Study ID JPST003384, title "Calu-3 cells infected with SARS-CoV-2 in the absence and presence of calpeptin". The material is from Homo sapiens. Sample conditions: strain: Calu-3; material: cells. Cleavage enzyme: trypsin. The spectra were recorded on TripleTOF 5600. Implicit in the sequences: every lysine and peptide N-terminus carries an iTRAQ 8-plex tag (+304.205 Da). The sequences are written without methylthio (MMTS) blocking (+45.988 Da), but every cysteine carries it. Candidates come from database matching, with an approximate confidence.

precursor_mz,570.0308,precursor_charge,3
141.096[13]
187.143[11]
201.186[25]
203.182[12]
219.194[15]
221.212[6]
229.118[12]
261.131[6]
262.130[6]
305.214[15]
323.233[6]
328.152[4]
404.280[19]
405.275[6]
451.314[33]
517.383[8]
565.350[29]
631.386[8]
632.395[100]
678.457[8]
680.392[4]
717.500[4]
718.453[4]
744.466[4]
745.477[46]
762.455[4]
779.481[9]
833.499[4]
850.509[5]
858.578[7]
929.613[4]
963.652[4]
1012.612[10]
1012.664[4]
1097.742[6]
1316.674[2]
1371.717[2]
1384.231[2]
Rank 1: VLDIIATINK
Reliability: 99%
Other possibilities: none in contention
Mods: only the fixed ones | Elemental formula: C64[13C]14H138N18[15N]2O21 | Calculated monoisotopic mass: 1707.0756 Da | Precursor mass error: -2.9 ppm | Bonds covered: 7 of 9 | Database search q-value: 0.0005 | Protein: Beta-hexosaminidase subunit beta (HEXB, P07686) | Organism: Homo sapiens | Neutral mass: 1707.071 Da | Residues whose order the peaks leave open: L2-D3, I5-A6
Interpreted peaks: 229.118: internal LD, 305.214: tag ion, 404.280: b1, 451.314: y1, 565.350: y2, 632.395: b3, 678.457: y3, 745.477: b4, 762.455: y4-NH3, 779.481: y4, 833.499: y5-NH3, 929.613: b6